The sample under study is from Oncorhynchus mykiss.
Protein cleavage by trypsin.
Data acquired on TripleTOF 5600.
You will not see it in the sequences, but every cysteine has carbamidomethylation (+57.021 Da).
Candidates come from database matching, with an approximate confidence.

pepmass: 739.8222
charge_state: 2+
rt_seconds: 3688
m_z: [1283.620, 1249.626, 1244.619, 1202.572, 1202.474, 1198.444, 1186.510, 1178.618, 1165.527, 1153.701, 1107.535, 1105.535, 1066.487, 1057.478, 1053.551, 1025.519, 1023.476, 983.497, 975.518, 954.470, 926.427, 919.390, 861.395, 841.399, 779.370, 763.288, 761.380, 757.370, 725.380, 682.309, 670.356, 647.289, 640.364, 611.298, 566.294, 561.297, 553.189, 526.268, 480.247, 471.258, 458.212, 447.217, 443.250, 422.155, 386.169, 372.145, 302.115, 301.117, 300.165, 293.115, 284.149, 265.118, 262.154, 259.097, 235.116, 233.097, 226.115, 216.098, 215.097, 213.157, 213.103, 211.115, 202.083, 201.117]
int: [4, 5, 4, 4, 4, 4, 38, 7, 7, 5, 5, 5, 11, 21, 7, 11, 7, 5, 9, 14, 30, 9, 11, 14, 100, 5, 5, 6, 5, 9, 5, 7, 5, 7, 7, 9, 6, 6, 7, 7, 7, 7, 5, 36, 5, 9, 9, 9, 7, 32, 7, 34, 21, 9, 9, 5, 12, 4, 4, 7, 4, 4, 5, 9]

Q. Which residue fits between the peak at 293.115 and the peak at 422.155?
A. For a gap of 129.040, the match is glutamate (E), with residue mass 129.043.

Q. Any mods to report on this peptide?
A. No modifications to list.

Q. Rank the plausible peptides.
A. YEEMFPAFSDSR
Probability correct: 0.90

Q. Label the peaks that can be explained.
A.
779.370 y7
1186.510 y10
422.155 b3
265.118 a2
293.115 b2
926.427 y8
262.154 y2
1057.478 y9
682.309 y6
553.189 b4

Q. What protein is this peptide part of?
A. Uncharacterized protein (GSONMT00053781001, A0A060YJN3), residues 273 to 284 (other genes whose proteins hold it: 10).

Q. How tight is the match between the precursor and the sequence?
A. The mass error is +7.7 ppm, as the calculated m/z is 739.8165.

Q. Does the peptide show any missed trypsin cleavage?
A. Zero.